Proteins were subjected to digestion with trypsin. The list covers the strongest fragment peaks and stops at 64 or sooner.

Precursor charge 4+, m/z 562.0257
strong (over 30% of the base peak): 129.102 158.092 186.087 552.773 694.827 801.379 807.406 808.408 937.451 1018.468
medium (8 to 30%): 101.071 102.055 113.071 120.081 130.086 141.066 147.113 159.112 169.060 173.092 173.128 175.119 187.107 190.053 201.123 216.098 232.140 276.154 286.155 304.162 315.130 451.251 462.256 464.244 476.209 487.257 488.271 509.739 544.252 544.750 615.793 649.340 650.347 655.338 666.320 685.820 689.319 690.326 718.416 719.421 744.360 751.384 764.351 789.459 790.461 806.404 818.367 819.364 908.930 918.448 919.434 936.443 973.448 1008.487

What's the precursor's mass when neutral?
In daltons, 2244.074, from (m/z − 1.00728) × 4.

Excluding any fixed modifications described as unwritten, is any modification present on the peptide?
No reportable modification.

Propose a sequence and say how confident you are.
VSLESQNVGTSTDRDHSGISR - high

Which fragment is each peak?
- 101.071: imm Q
- 102.055: imm E
- 158.092: y1-NH3
- 159.112: a2
- 175.119: y1
- 187.107: b2
- 464.244: y8++
- 615.793: y11++
- 666.320: y12++
- 685.820: y13-H2O++
- 694.827: y13++
- 744.360: y14++
- 801.379: y15++
- 908.930: y17++
- 973.448: y18++

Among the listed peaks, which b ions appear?
b2.

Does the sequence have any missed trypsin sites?
1, located after R14.